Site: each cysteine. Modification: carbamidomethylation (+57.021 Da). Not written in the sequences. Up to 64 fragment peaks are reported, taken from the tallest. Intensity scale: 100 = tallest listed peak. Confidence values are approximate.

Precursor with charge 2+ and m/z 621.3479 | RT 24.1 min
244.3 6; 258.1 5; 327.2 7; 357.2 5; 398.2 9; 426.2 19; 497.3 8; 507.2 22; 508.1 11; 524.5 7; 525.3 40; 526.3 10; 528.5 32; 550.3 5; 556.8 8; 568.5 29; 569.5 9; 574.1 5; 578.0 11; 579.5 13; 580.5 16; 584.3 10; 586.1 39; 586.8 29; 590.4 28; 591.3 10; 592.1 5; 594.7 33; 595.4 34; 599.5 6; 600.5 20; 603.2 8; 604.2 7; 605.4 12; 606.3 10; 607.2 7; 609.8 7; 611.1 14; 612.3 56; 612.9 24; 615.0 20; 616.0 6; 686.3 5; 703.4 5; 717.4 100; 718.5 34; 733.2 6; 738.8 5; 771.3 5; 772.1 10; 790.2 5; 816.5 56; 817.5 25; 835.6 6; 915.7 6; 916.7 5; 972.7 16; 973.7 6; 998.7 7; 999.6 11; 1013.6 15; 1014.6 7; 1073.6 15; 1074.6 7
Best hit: APTGVVPGGVYPK - 99%
Modifications: none; Formula: C58H92N14O16; Theoretical neutral mass: 1240.6816 Da; Mass error: -0.3 ppm; Explained intensity: 48%; Cleavages seen: 8 of 12; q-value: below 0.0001; Order taken from the database: P7-V10, P12-K13
Marked peaks:
244.3 6 [y2]; 258.1 5 [?]; 327.2 7 [b4]; 357.2 5 [?]; 398.2 9 [a5]; 426.2 19 [b5]; 497.3 8 [a6]; 507.2 22 [?]; 508.1 11 [?]; 524.5 7 [?]; 525.3 40 [b6]; 526.3 10 [b6 isotope]; 528.5 32 [y11-H2O^2]; 550.3 5 [?]; 556.8 8 [?]; 568.5 29 [?]; 569.5 9 [?]; 574.1 5 [?]; 578.0 11 [?]; 579.5 13 [?]; 580.5 16 [?]; 584.3 10 [?]; 586.1 39 [y12^2]; 586.8 29 [?]; 590.4 28 [?]; 591.3 10 [?]; 592.1 5 [?]; 594.7 33 [?]; 595.4 34 [?]; 599.5 6 [?]; 600.5 20 [?]; 603.2 8 [y6-NH3]; 604.2 7 [?]; 605.4 12 [?]; 606.3 10 [?]; 607.2 7 [?]; 609.8 7 [?]; 611.1 14 [?]; 612.3 56 [parent-H2O^2]; 612.9 24 [?]; 615.0 20 [?]; 616.0 6 [?]; 686.3 5 [?]; 703.4 5 [?]; 717.4 100 [y7]; 718.5 34 [y7 isotope]; 733.2 6 [?]; 738.8 5 [?]; 771.3 5 [?]; 772.1 10 [?]; 790.2 5 [?]; 816.5 56 [y8]; 817.5 25 [?]; 835.6 6 [b10]; 915.7 6 [y9]; 916.7 5 [?]; 972.7 16 [y10]; 973.7 6 [y10 isotope]; 998.7 7 [b11]; 999.6 11 [?]; 1013.6 15 [?]; 1014.6 7 [?]; 1073.6 15 [y11]; 1074.6 7 [y11 isotope]

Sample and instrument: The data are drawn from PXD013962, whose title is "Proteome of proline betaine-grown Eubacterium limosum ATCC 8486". The sample material stems from Eubacterium limosum. Conditions of this sample: strain: ATCC 8486; material: cells; medium: defined medium with 50 mM proline betaine; treatment: growth substrate proline betaine. Cleavage enzyme: trypsin. Instrument used: Orbitrap Fusion. Fragment tolerance: 0.5 m/z.